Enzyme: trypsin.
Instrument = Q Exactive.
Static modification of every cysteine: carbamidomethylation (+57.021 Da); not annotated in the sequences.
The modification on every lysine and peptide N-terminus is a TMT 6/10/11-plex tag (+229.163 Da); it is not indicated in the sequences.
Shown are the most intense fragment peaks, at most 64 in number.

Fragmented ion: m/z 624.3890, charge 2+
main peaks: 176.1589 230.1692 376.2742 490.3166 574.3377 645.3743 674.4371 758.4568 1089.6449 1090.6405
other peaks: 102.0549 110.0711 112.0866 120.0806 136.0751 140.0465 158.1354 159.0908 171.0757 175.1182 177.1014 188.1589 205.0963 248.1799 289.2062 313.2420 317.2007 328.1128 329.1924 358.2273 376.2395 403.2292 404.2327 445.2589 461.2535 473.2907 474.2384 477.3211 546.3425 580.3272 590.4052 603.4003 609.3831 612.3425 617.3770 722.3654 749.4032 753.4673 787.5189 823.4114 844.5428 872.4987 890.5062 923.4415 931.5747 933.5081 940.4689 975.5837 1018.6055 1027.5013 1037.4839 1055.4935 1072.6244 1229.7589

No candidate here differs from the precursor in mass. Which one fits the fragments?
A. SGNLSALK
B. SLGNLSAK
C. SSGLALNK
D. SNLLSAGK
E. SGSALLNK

Select C (SSGLALNK). Matched b and y ions: 4 for A, 4 for B, 14 for C, 4 for D and 10 for E.

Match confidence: almost certain, 99%
Fragment assignments:
230.17  intact tag
289.21  a1
317.20  b1
376.24  a2
376.27  y1
404.23  b2
461.25  b3
473.29  y2-17
490.32  y2
546.34  a4
574.34  b4
603.40  y3
617.38  a5
645.37  b5
674.44  y4
758.46  b6
787.52  y5
844.54  y6
872.50  b7
931.57  y7